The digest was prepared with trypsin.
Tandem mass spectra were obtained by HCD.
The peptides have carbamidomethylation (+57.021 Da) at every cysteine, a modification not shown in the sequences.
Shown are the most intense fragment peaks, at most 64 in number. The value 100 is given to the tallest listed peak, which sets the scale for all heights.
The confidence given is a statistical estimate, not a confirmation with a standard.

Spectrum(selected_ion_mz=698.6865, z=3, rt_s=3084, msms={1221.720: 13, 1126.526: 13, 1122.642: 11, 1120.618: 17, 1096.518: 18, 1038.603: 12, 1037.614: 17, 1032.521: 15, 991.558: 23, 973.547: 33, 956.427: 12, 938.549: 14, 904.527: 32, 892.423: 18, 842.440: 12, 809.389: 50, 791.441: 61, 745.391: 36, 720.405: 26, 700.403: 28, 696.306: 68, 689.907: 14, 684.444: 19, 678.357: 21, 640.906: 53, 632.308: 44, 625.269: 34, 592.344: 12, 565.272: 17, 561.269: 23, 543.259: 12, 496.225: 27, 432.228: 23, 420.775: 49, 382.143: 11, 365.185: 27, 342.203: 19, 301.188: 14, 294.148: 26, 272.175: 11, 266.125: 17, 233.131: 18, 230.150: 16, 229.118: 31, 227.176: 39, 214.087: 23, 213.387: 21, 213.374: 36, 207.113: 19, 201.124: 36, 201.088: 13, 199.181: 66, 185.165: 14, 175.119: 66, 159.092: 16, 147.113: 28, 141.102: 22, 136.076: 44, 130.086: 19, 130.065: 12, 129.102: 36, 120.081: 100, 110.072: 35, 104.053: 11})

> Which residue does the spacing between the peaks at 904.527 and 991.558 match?
Difference 87.031, in line with serine (S) (residue mass 87.032).

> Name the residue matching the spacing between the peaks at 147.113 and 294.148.
The gap equals 147.035 and corresponds to methionine (M) with oxidation, which has a residue mass of 147.035.

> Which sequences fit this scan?
1. LLVEHQAISFM[Oxidation]LAEMAM[Oxidation]K, 99%

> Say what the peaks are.
147.113 y1 | 294.148 y2 | 365.185 y3 | 496.225 y4 | 625.269 y5 | 696.306 y6 | 809.389 y7 | 956.427 y8 | 227.176 b2 | 592.344 b5 | 720.405 b6 | 791.441 b7 | 904.527 b8 | 991.558 b9 | 129.102 y1-H2O | 130.086 y1-NH3 | 230.150 y2-CH4SO | 301.188 y3-CH4SO | 432.228 y4-CH4SO | 561.269 y5-CH4SO | 632.308 y6-CH4SO | 745.391 y7-CH4SO | 892.423 y8-CH4SO | 1126.526 y10-CH4SO | 973.547 b9-H2O | 1120.618 b10-H2O | 199.181 a2 | 201.088 int AE | 201.124 int IS | 229.118 int VE | 266.125 int HQ | 342.203 int LVE | 382.143 int SFM[Oxidation] | 104.053 M immonium | 110.072 H immonium | 120.081 F immonium

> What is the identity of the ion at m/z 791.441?
The signal at m/z 791.441 corresponds to b7, namely the first 7 residues (LLVEHQA), charge 1+.

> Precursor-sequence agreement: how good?
The m/z should be 698.6859 in theory, so the error is +0.8 ppm.

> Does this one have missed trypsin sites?
Missed cleavages: none.